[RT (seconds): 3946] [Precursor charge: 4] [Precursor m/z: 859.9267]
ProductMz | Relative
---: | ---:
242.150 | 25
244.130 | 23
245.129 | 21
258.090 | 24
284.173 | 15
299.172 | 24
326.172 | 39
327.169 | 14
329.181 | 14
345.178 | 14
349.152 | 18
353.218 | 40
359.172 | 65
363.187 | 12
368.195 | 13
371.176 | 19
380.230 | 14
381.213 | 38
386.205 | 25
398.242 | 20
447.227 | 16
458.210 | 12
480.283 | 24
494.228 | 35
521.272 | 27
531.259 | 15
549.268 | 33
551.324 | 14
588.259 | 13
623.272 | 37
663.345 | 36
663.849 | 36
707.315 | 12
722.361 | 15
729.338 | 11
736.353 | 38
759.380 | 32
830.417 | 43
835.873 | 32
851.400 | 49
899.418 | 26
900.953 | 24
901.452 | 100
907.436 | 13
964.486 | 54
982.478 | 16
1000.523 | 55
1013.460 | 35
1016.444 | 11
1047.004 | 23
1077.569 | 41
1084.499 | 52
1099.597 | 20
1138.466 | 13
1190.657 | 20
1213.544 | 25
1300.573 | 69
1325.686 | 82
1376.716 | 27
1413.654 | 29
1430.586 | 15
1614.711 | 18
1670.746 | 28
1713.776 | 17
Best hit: QLGVVAIDVAGSAHGADEQYEPEVVAAFQEAHK at M+1
Certainty: 0.80
Alternatives: QLGVVAIDVAGSAHGADEQ[+0.9840]YEPEVVAAFQEAHK, 0.05
Precursor neutral mass: 3435.678 Da (M+1 peak)
Identified fragments (best match): 242.150 b_2, 284.173 y_2, 299.172 b_3, 326.172 internal PEV, 380.230 b_4-H2O, 381.213 b_4-NH3, 398.242 b_4, 480.283 b_5-NH3, 551.324 b_6-NH3, 663.345 y_12^2, 663.849 y_12^2+i, 759.380 y_6, 830.417 y_7, 900.953 b_19-H2O^2, 901.452 y_8, 982.478 b_20-H2O^2, 1000.523 y_9, 1047.004 b_21-H2O^2, 1099.597 y_10, 1325.686 y_12

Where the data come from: Protease: trypsin. Fragmentation type: HCD.